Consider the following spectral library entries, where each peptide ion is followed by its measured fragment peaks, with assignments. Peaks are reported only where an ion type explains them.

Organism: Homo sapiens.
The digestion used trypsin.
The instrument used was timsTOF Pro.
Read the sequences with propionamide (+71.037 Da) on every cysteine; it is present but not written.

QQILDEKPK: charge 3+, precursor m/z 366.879
226.156 5 y2-H2O
227.143 5 y2-NH3
239.115 19 b2-H2O
240.096 8 b2-NH3
244.166 29 y2
352.199 32 b3-H2O
354.251 6 y3-H2O
355.162 11 DEK-H2O internal
358.162 19 LDE internal
361.199 10 parent-NH3+++
372.262 7 y3
373.170 6 DEK internal
465.286 5 b4-H2O
486.258 6 LDEK internal
501.300 23 y4
580.312 27 b5-H2O
598.320 11 b5
599.298 7 y5-NH3
616.333 100 y5
729.414 15 y6
Confidence: firm, 99%

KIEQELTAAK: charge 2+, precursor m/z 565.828
258.110 3 EQ internal
289.189 3 y3
353.180 2 IEQ-H2O internal
353.222 4 b3-H2O
371.193 3 IEQ internal
371.232 2 b3
387.153 4 EQE internal
390.236 6 y4
415.219 2 ELTA internal
499.288 3 b4
500.235 6 IEQE internal
503.323 9 y5
556.823 3 parent-H2O++
600.337 3 a5
611.302 2 b5-NH3
628.332 10 b5
632.361 22 y6
724.394 3 b6-NH3
741.413 8 b6
743.396 5 y7-NH3
760.423 14 y7
824.451 9 b7-H2O
842.463 11 b7
871.448 8 y8-H2O
889.464 57 y8
896.489 3 b8-NH3
913.497 10 b8
984.535 12 b9
1002.549 27 y9
1130.645 100 parent
Confidence: firm, 99%

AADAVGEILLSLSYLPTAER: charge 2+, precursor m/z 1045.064
258.110 7 b3
357.177 9 ADAV internal
400.219 11 a5
428.213 15 b5
573.304 100 y5
614.285 22 b7
686.387 31 y6
727.368 33 b8
840.445 47 b9
849.443 30 y7
936.481 50 y8
953.531 48 b10
1022.555 15 b11-H2O
1036.546 11 parent-NH3++
1040.580 13 b11
1049.572 11 y9
1135.641 10 b12-H2O
1136.590 58 y10
1249.672 8 y11
1362.758 7 y12
Confidence: firm, 98%